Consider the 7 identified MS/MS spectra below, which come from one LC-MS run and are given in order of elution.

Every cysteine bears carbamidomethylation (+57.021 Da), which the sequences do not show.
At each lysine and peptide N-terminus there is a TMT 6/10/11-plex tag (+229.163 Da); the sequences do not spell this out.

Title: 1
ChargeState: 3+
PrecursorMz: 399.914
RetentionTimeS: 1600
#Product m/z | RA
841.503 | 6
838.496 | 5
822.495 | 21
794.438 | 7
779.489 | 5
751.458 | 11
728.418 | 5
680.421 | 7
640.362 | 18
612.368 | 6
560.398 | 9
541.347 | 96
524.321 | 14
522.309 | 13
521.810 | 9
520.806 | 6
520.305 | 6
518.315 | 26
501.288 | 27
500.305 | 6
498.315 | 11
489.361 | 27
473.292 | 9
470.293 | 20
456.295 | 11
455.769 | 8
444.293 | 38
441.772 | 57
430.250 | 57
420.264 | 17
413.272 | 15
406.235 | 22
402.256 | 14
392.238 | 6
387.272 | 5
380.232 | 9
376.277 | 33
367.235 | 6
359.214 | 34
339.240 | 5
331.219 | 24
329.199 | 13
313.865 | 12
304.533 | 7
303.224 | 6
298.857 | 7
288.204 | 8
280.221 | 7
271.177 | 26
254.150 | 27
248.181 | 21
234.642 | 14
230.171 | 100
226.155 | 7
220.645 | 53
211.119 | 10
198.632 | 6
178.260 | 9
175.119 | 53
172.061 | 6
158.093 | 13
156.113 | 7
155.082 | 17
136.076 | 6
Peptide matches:
1) EAARPGVLR (99%)
Assigned peaks: y(1) +R = 175.12; y(2) +L = 288.20; y(3) +V = 387.27; y(4) +G = 444.29; y(5) +P = 541.35; y(5)^2 = 271.18; y(8)^2 +AAR = 420.26; b(1) +E = 359.21; b(2) +A = 430.25; b(3) +A = 501.29; b(4)^2 +R = 329.20; b(6)^2 +PG = 406.24; b(7)^2 +V = 455.77; y(1)-17 = 158.09; y(5)-17 = 524.32; y(6)-17 = 680.42; y(7)-17 = 751.46; y(8)-17 = 822.50; b(4)-17 = 640.36; b(6)-17 = 794.44; a(1) = 331.22; a(2) = 402.26; a(3) = 473.29; internal PG = 155.08; internal PGV = 254.15; internal PGVL = 367.24; cleaved tag = 230.17

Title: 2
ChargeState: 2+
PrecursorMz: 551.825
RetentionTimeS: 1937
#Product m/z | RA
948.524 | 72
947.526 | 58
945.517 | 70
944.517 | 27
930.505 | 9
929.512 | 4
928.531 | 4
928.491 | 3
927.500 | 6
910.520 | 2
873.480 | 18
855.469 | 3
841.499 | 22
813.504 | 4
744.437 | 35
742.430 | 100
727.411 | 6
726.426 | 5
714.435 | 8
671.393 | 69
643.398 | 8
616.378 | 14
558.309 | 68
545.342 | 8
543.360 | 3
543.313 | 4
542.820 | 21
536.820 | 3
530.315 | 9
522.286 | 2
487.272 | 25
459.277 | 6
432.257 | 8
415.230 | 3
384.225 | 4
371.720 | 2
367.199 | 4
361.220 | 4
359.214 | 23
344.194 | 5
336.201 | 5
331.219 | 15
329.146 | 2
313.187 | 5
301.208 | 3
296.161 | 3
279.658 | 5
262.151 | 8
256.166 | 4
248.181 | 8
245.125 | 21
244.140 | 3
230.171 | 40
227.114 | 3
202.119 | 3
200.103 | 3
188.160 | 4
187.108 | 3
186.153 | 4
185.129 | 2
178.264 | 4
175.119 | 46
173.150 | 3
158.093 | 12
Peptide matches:
1) EQALAVSR (99%)
Assigned peaks: y(1) +R = 175.12; y(2) +S = 262.15; y(3) +V = 361.22; y(4) +A = 432.26; y(5) +L = 545.34; y(6) +A = 616.38; y(7) +Q = 744.44; b(1) +E = 359.21; b(2) +Q = 487.27; b(3) +A = 558.31; b(4) +L = 671.39; b(5) +A = 742.43; b(6) +V = 841.50; b(7) +S = 928.53; y(1)-17 = 158.09; y(2)-18 = 244.14; y(2)-17 = 245.13; y(3)-17 = 344.19; y(4)-17 = 415.23; y(7)-18 = 726.43; y(7)-17 = 727.41; b(7)-18 = 910.52; a(1) = 331.22; a(2) = 459.28; a(3) = 530.32; a(4) = 643.40; a(5) = 714.44; a(6) = 813.50; p-18^2 = 542.82; p-17^2 = 543.31; internal AL = 185.13; internal VS = 187.11; internal QA = 200.10; internal ALA = 256.17; internal QAL = 313.19; internal QALA = 384.23; cleaved tag = 230.17

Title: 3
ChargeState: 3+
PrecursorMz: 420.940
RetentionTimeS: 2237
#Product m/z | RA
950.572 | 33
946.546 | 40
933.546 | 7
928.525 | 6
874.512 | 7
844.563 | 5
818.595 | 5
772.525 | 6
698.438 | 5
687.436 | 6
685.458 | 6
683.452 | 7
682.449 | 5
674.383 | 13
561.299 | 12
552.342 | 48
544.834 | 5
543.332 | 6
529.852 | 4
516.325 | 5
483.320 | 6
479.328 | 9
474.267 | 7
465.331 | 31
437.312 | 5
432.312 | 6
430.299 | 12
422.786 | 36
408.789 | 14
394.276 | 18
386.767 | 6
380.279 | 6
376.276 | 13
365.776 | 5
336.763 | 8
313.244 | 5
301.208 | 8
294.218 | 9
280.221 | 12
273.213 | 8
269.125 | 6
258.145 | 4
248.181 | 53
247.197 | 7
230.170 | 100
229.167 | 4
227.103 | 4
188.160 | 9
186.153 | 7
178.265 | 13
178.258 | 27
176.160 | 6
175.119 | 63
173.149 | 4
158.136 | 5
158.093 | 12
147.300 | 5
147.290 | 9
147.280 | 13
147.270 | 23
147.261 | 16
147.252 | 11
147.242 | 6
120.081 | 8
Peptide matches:
1) KLSGLER (90%)
Assigned peaks: y(1) +R = 175.12; y(4) +GLE = 474.27; y(5) +S = 561.30; y(6) +L = 674.38; b(1)^2 +K = 294.22; b(3)^2 +LS = 394.28; b(4) +G = 844.56; b(4)^2 = 422.79; b(5)^2 +L = 479.33; y(1)-17 = 158.09; internal LSG = 258.15; cleaved tag = 230.17

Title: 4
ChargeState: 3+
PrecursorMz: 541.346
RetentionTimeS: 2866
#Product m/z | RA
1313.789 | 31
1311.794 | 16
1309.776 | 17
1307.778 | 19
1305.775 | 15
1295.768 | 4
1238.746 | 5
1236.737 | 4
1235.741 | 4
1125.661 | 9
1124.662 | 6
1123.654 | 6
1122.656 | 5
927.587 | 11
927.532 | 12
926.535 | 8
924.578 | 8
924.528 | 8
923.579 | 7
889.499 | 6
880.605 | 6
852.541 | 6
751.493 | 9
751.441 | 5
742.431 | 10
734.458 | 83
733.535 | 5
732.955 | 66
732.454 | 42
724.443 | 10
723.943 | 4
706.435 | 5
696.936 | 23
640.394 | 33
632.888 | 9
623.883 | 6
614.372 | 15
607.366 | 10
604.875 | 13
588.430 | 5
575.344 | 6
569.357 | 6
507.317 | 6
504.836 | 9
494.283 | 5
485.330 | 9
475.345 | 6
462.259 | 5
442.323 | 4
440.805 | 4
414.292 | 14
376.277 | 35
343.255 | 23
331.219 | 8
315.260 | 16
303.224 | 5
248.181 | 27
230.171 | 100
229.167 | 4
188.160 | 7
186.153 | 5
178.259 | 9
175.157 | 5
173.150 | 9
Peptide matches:
1) LAAEQFKK (99%)
Assigned peaks: y(1) +K = 376.28; y(2) +K = 733.54; y(3) +F = 880.61; y(3)^2 = 440.81; y(4)^2 +Q = 504.84; y(5)^2 +E = 569.36; y(6)^2 +A = 604.88; y(7)^2 +A = 640.39; b(1) +L = 343.26; b(2) +A = 414.29; b(3) +A = 485.33; b(4) +E = 614.37; b(5) +Q = 742.43; b(6) +F = 889.50; b(7)^2 +K = 623.88; a(1) = 315.26; cleaved tag = 230.17

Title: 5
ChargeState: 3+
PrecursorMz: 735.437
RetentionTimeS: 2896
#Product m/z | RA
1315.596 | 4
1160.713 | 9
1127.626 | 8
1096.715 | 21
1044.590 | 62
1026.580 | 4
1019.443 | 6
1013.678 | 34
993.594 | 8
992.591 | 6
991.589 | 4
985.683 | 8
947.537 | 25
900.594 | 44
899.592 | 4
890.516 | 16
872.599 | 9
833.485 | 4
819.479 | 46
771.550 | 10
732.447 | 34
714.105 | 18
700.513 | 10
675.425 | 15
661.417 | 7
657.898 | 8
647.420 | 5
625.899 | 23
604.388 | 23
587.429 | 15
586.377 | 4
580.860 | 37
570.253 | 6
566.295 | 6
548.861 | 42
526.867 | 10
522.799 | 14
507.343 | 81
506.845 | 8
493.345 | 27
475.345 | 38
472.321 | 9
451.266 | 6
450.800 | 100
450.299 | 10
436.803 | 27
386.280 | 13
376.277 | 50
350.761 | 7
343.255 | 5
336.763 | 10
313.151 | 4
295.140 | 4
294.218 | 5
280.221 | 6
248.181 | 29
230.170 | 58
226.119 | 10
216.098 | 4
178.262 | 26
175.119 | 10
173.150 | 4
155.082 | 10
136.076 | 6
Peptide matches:
1) KIAELM[Oxidation]PGASGAEVK (99%)
Assigned peaks: y(1) +K = 376.28; y(2) +V = 475.35; y(3) +E = 604.39; y(4) +A = 675.43; y(5) +G = 732.45; y(6) +S = 819.48; y(7) +A = 890.52; y(8) +G = 947.54; y(9) +P = 1044.59; y(9)^2 = 522.80; b(1) +K = 587.43; b(1)^2 = 294.22; b(2) +I = 700.51; b(2)^2 = 350.76; b(3) +A = 771.55; b(3)^2 = 386.28; b(4) +E = 900.59; b(4)^2 = 450.80; b(5) +L = 1013.68; b(5)^2 = 507.34; b(6) +M[Oxidation] = 1160.71; b(6)^2 = 580.86; b(8)^2 +PG = 657.90; y(3)-18 = 586.38; y(9)-18 = 1026.58; y(10)-64 = 1127.63; b(6)-64 = 1096.72; a(4) = 872.60; a(5) = 985.68; p-64^3 = 714.11; internal PG = 155.08; internal GAS = 216.10; internal PGA = 226.12; internal PGAS = 313.15; cleaved tag = 230.17

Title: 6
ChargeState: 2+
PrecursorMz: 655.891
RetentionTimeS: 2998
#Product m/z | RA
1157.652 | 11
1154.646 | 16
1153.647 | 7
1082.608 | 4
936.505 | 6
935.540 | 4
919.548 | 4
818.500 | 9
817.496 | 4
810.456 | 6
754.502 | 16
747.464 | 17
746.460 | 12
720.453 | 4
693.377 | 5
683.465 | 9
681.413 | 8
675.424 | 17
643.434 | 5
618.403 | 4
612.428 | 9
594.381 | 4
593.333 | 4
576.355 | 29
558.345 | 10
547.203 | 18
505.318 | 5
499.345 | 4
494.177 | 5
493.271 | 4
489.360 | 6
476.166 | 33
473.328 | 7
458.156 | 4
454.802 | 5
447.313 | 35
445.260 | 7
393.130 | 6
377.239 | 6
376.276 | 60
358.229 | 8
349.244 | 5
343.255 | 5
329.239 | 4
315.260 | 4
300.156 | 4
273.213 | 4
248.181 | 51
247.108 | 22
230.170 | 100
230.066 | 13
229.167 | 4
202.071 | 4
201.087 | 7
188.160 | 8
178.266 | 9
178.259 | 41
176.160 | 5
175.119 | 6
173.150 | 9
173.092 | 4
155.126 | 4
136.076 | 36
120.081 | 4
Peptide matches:
1) FSQTLEK (90%)
Assigned peaks: y(1) +K = 376.28; y(2) +E = 505.32; y(3) +L = 618.40; b(1) +F = 377.24; b(4) +SQT = 693.38; a(1) = 349.24; imm F = 120.08; cleaved tag = 230.17

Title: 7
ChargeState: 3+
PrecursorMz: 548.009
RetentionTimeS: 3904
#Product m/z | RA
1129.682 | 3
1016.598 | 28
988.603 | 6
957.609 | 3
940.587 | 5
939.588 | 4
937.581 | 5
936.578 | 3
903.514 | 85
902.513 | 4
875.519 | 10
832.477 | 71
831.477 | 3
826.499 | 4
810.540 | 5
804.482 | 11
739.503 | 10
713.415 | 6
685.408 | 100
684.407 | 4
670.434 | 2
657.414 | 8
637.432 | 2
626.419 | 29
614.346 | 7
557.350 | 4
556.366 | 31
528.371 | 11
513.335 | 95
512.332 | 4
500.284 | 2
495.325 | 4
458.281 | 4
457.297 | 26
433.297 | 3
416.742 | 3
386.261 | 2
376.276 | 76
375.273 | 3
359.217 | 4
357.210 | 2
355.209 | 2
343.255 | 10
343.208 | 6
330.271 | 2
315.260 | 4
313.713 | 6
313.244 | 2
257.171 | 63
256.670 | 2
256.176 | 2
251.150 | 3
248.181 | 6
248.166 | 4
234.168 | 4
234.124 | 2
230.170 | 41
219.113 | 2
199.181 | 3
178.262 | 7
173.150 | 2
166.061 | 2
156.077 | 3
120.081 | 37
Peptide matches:
1) LNVEFALIHK (99%)
Assigned peaks: y(1) +K = 376.28; y(2) +H = 513.34; y(2)^2 = 257.17; y(3) +I = 626.42; y(3)^2 = 313.71; y(4) +L = 739.50; y(5) +A = 810.54; y(6) +F = 957.61; b(1) +L = 343.26; b(2) +N = 457.30; b(3) +V = 556.37; b(4) +E = 685.41; b(5) +F = 832.48; b(6) +A = 903.51; b(7) +L = 1016.60; b(8) +I = 1129.68; y(2)-18 = 495.33; y(6)-17 = 940.59; a(1) = 315.26; a(3) = 528.37; a(4) = 657.41; a(5) = 804.48; a(6) = 875.52; a(7) = 988.60; internal FA = 219.11; internal IH = 251.15; imm F = 120.08; cleaved tag = 230.17

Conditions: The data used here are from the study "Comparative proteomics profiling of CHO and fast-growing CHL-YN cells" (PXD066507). Organism(s): Cricetulus griseus. Experimental condition: tmt channels: CHO-K1-IgG cells, CHL-YN-IgG cells, lung tissue (triplicates); fraction: 24. The digest was prepared with trypsin. The measurements used Orbitrap Fusion Lumos as the mass spectrometer and HCD for fragmentation.